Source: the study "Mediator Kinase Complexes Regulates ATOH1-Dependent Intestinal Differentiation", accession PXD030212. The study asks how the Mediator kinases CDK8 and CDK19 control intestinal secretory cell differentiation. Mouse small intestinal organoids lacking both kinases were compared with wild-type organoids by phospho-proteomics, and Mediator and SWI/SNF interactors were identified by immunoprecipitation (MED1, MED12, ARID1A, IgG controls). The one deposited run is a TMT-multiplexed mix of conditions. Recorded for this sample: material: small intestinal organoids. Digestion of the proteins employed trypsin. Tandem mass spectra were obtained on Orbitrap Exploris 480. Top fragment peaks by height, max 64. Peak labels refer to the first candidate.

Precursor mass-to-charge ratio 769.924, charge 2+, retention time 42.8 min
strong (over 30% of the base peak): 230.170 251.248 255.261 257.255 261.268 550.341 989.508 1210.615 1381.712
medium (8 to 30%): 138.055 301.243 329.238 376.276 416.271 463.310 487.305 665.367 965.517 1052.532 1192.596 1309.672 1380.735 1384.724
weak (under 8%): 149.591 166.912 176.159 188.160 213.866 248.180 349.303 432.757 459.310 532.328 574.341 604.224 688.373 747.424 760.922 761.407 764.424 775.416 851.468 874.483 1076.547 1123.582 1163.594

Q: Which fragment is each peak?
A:
| m/z | ion |
|---|---|
| 230.17 | whole tag |
| 550.34 | y3 |
| 989.51 | b9 |
| 1210.62 | y11 |
| 329.24 | b1 |
| 301.24 | a1 |
| 1052.53 | y9 |
| 416.27 | b2 |
| 965.52 | y8 |
| 665.37 | y4 |
| 376.28 | y1 |
| 487.31 | b3 |
| 1192.60 | y11-H2O |
| 463.31 | y2 |
| 874.48 | b8 |
| 760.92 | precursor-H2O 2+ |
| 574.34 | b4 |
| 1123.58 | y10 |
| 459.31 | a3 |
| 688.37 | b6 |
| 775.42 | b7 |
| 1076.55 | b10 |
| 747.42 | a7 |
| 1163.59 | b11 |
| 851.47 | y6 |
| 761.41 | precursor-NH3 2+ |
| 764.42 | y5 |
| 532.33 | y3-H2O |

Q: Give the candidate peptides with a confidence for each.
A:
  [+229.1629]-VSASGGSVDSSK[+229.1629]	0.99

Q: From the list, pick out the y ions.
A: y1, y2, y3, y4, y5, y6, y8, y9, y10 and y11.

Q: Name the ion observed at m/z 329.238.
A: m/z 329.238 represents b1, namely the first residue (V), charge 1+.

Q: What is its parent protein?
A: Mediator of RNA polymerase II transcription subunit 1 (Med1, Q925J9), residues 1367 to 1378.